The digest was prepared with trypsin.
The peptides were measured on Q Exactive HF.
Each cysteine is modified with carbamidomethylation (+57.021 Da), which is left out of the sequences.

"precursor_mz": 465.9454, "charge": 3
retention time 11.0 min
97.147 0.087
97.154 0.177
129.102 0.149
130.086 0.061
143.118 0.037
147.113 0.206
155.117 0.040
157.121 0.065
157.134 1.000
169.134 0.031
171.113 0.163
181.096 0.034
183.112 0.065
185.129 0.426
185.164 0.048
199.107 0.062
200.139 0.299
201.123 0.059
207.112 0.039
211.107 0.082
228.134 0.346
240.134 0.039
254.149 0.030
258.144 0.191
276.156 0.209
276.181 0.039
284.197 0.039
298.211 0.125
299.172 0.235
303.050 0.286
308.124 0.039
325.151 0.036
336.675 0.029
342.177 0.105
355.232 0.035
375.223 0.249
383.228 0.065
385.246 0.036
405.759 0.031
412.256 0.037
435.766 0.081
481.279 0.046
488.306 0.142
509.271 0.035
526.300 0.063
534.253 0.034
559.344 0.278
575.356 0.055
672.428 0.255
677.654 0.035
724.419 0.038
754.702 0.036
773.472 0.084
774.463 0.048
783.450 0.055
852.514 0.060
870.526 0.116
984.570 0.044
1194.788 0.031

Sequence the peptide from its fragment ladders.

At charge 3+, a precursor m/z of 465.9454 gives a neutral mass of 1394.814 Da.

y ions, from the C-terminus, starting at water plus a proton (19.018):
y1 147.113: +128.095 = K
y2 276.156: +129.043 = E
y3 375.223: +99.067 = V
y4 488.306: +113.083 = L/I
y5 559.344: +71.038 = A
y6 672.428: +113.084 = L/I
y7 773.472: +101.044 = T
y8 870.526: +97.054 = P
y9 984.570: +114.044 = N
From the last y ion up to MH+: 411.25 = residues not identified by this step

Starting from a proton (1.007), the b series reads from the N-terminus:
b2 185.129: +184.122 = tentatively A + L/I, order unknown
b3 299.172: +114.043 = N
b4 412.256: +113.084 = L/I
b5 526.300: +114.044 = N

That gives [184.122]NLNPTLALVEK; these steps do not settle the rest. Each L may be isoleucine.

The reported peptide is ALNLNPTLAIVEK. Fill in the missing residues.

184.122: AL, 184.121 by calculation
The whole peptide comes to 1394.813 Da, against 1394.814 measured.

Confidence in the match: very strong, 99%
Fragment matches:
- y_1, 147.113
- y_2, 276.156
- y_3, 375.223
- y_4, 488.306
- y_5, 559.344
- y_6, 672.428
- y_7, 773.472
- y_8, 870.526
- y_8 2+, 435.766
- y_9, 984.570
- b_2, 185.129
- b_3, 299.172
- b_4, 412.256
- b_5, 526.300
- y_1-H2O, 129.102
- y_1-NH3, 130.086
- y_2-H2O, 258.144
- y_8-H2O, 852.514
- b_5-NH3, 509.271
- a_2, 157.134
- internal PT-CO, 171.113
- internal PT-H2O, 181.096
- internal PT, 199.107
- internal LN-CO, 200.139
- internal LN, 228.134
- internal AIV, 284.197
- internal LAI, 298.211
- internal NLN, 342.177
- internal PTLA, 383.228